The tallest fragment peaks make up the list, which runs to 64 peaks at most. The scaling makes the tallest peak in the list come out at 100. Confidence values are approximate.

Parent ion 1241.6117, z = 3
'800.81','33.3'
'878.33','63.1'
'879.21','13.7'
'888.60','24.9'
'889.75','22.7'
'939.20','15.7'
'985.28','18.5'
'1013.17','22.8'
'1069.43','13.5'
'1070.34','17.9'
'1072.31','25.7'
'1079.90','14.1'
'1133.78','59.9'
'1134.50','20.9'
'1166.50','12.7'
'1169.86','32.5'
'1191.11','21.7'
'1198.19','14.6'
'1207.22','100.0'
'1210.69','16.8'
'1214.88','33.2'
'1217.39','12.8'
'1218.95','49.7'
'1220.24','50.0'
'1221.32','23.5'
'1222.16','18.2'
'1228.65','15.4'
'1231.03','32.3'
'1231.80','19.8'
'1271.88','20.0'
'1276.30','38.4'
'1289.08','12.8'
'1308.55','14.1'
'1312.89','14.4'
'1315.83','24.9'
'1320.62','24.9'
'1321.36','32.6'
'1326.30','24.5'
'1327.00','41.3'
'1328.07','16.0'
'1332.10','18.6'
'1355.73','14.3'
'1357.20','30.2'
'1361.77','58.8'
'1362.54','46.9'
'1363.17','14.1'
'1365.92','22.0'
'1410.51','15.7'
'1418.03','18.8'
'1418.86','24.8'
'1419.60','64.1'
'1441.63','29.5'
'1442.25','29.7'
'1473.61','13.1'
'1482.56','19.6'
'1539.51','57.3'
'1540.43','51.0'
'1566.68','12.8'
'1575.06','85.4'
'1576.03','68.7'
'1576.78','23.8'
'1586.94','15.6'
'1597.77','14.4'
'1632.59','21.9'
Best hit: AFAGDIANQLATDAVQIFGGYGFNTEYPVEKLM[Oxidation]R
Reliability: 90%
Mass error: +1.2 ppm
Matched intensity: 17%
Cleavages seen: 8 of 33
Source protein: Medium-chain specific acyl-CoA dehydrogenase, mitochondrial (Acadm, P45952)
Residues whose order the peaks leave open: A1-I6, Q9-L10, T12-Q16, I17-F18, G19-Y27, P28-R34
Matched peaks:
888.60 → y7
939.20 → y16²⁺
1069.43 → y18²⁺
1326.30 → y23²⁺
1361.77 → y24²⁺
1482.56 → y26²⁺
1539.51 → y27²⁺
1575.06 → y28²⁺
1586.94 → b16

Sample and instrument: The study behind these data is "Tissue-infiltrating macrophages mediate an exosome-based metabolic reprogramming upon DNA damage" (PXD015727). The analysed material came from Mus musculus. Serum-free BMDM media (24 h) concentrated with Amicon filters, 10% SDS-PAGE, lane cut into 16 slices, in-gel trypsin digestion; nLC-ESI-MS/MS on LTQ-Orbitrap XL with Easy nLC, C18 Reprosil column, water-acetonitrile gradient. The sample: run type: fraction series; material: bone marrow-derived macrophage conditioned medium; medium: serum-free medium; time: 24 hours culture; extract: SDS-PAGE gel slices, in-gel trypsin digest. Cleaved with trypsin. Fragment m/z values are accurate only to about 0.5.